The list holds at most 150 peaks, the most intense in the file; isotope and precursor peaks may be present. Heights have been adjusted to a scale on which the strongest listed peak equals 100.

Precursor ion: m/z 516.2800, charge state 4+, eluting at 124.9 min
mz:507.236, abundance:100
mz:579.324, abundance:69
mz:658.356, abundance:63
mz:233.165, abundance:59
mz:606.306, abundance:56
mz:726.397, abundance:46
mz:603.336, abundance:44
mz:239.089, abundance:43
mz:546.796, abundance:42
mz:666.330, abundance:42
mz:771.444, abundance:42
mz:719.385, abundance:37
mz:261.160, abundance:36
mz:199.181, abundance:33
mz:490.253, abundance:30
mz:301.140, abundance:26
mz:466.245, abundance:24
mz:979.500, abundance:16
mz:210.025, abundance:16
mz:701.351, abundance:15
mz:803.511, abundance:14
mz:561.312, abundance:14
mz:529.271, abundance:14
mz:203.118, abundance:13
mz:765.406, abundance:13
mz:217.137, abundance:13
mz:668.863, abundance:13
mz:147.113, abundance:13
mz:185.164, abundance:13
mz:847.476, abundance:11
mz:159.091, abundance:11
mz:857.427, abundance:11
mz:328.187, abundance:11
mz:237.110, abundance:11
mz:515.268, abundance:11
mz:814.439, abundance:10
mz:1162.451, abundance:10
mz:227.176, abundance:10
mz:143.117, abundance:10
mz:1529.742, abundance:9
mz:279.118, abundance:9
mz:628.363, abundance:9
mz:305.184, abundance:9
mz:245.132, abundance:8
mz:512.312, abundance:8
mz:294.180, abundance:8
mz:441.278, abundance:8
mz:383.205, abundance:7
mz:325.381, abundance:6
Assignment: AHSLGIFMLLDVVHSHASK (99%)
Modifications: none; Formula: C93H148N26O25S; Theoretical neutral mass: 2061.0830 Da; Precursor error: +3.8 ppm; Explained intensity: 36%; Bonds covered: 11 of 18; Observed mass: 2061.091 Da
Explained peaks: y1 at 147.113; y3 at 305.184; internal-LDV at 328.187; y7++ at 383.205; b5 at 466.245; y9++ at 490.253; y5 at 529.271; y10++ at 546.796; b6-H2O at 561.312; b6 at 579.324; y11++ at 603.336; y6 at 666.330; y12++ at 668.863; b7 at 726.397; y7 at 765.406; b8 at 857.427; y9 at 979.500

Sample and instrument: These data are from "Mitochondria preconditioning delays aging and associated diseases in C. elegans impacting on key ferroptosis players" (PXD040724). Taxonomy: Caenorhabditis elegans. Sample conditions: material: whole worms; extract: tryptic digest of worm lysate. The digestion used trypsin. Recorded on Q Exactive.